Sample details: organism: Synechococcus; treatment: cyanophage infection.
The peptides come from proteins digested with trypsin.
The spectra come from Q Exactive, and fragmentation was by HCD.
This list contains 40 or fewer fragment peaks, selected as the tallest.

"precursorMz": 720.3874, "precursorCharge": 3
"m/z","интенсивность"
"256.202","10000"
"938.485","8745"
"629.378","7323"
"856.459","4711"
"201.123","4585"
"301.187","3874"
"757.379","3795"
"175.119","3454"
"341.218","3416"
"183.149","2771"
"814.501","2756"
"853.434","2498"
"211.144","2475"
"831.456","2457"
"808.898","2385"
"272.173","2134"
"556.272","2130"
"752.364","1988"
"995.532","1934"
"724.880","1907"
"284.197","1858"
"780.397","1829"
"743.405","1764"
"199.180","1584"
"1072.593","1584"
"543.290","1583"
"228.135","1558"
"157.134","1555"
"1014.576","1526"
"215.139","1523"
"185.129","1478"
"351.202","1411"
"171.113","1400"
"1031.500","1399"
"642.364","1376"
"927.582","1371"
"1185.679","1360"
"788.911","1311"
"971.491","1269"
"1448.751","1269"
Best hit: [Carbamidomethyl]-IIGLEQGADDYLGKPFLPR - favoured, 75%
Precursor neutral mass: 2158.140 Da
Fragment assignments:
171.113: b1
175.119: y1
183.149: internal LP-CO
211.144: internal LP
256.202: a2
272.173: y2
284.197: b2
341.218: b3
629.378: y5
724.880: y13²⁺
757.379: b14-NH3²⁺
780.397: y14-NH3²⁺
788.911: y14²⁺
814.501: y7
853.434: y15²⁺
927.582: y8
938.485: y17²⁺
1448.751: y13